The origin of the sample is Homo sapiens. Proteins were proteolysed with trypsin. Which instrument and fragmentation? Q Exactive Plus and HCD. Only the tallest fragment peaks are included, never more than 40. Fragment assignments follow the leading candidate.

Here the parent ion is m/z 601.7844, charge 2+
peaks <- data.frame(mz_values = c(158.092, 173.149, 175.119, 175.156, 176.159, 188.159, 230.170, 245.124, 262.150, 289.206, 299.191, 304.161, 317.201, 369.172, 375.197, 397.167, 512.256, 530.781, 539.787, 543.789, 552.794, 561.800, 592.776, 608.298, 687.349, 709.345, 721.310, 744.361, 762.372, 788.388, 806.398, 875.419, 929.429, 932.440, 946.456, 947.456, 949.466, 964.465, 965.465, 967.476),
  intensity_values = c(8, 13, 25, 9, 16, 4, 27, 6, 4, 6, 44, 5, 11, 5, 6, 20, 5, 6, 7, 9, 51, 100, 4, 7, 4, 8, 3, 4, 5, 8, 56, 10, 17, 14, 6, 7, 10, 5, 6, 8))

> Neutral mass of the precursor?
1201.554 Da = 2 × (m/z − 1.00728).

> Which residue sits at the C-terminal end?
It is arginine (R).

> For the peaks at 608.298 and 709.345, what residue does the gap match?
For a gap of 101.047, the match is threonine (T), with residue mass 101.048.

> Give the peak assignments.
{"y1": 175.119, "y2": 262.150, "y6": 608.298, "y7": 709.345, "y8": 806.398, "b1": 397.167, "y1-17": 158.092, "y2-17": 245.124, "y8-18": 788.388, "b5-18": 721.310, "a1": 369.172, "parent-98^2": 552.794, "parent-18^2": 592.776, "cleaved tag": 230.170}

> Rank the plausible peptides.
(+229.16)-S(+79.97)PTGSTTSR, 99%

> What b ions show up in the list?
b1.

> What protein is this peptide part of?
CLIP-associating protein 1 (CLASP1, Q7Z460), residues 572 to 580.